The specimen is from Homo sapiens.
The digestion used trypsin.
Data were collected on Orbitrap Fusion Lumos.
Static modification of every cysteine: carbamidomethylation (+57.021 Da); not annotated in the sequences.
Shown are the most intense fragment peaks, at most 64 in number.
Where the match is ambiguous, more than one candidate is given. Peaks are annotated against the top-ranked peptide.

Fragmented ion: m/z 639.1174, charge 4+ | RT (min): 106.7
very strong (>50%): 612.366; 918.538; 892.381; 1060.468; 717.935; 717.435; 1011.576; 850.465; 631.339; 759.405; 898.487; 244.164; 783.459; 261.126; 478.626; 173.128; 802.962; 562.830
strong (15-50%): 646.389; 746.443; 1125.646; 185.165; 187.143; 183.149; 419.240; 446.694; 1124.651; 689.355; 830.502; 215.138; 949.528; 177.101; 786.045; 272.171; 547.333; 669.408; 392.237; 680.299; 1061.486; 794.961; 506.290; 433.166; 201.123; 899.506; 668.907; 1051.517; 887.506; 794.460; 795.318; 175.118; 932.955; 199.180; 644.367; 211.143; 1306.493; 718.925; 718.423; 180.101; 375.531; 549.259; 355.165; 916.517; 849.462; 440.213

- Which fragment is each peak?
  175.118 = y1 +R; 272.171 = y2 +P; 419.240 = y3 +F; 547.333 = y4 +K; 783.459 = y6 +HV; 392.237 = y6^2; 898.487 = y7 +D; 1011.576 = y8 +L; 1124.651 = y9 +I; 562.830 = y9^2; 612.366 = y10^2 +V; 668.907 = y11^2 +L; 717.435 = y12^2 +P; 478.626 = y12^3; 802.962 = y14^2 +NG; 215.138 = b2 +LT; 506.290 = b4 +YK; 850.465 = b8; 949.528 = b9 +V; 794.460 = y14-NH3^2; 187.143 = a2; 669.408 = y11^2 13C; 717.935 = y12^2 13C; 794.961 = y14-NH3^2 13C; 1125.646 = y9 13C

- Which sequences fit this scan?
  LTYKTVSGVNGPLVILDHVKFPR
Confidence: secure, 99%
Likely co-fragmented peptide: GFIGPGIDVPAPDMSTGER (3+, m/z 639.31): 549.259 = y5; 680.299 = y6; 892.381 = y8; 1060.468 = y10